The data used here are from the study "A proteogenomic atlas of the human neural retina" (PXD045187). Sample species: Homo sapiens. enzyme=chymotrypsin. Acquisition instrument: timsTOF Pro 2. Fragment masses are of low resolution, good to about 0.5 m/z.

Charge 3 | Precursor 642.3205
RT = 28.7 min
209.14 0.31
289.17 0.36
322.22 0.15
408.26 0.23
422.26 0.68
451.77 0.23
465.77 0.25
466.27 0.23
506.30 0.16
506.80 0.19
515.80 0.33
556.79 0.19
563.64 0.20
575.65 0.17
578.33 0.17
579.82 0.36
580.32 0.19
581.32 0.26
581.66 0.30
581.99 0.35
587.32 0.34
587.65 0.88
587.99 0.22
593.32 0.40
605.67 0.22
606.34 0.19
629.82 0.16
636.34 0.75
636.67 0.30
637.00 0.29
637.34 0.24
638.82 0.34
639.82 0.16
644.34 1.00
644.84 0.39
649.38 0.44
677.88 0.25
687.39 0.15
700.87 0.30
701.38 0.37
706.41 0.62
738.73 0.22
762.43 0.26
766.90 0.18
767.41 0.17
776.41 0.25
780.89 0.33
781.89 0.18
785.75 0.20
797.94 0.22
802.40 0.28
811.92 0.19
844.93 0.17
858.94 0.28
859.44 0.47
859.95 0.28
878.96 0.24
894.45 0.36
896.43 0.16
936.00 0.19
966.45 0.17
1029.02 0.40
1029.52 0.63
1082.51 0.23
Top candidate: HAIIVDGHSVEELC(+57.02)KAF (confident, 99%)
Molecular formula: C85H133N23O26S | Calculated monoisotopic mass: 1923.9513 Da | Intensity explained: 46% | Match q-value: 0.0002 | From protein: Transketolase (TKT, P29401) | Protein's organism: Homo sapiens | Measured neutral mass: 1923.940 Da | Residues whose order the peaks leave open: I4-D6
Marked peaks: 767.41 [y6], 896.43 [y7 +E], 1082.51 [y9 +SV], 638.82 [y11²⁺ +GH], 802.40 [y14²⁺ +IVD], 858.94 [y15²⁺ +I], 894.45 [y16²⁺ +A], 209.14 [b2 +HA], 322.22 [b3 +I], 649.38 [b6 +IVD], 706.41 [b7 +G], 422.26 [b8²⁺ +H], 465.77 [b9²⁺ +S], 1029.52 [b10 +V], 579.82 [b11²⁺ +E], 644.34 [b12²⁺ +E], 700.87 [b13²⁺ +L], 780.89 [b14²⁺ +C(+57.02)], 844.93 [b15²⁺ +K], 587.65 [b16³⁺ +A], 629.82 [y11-H2O²⁺], 506.30 [b10-H2O²⁺ or a5], 636.34 [p-H2O³⁺]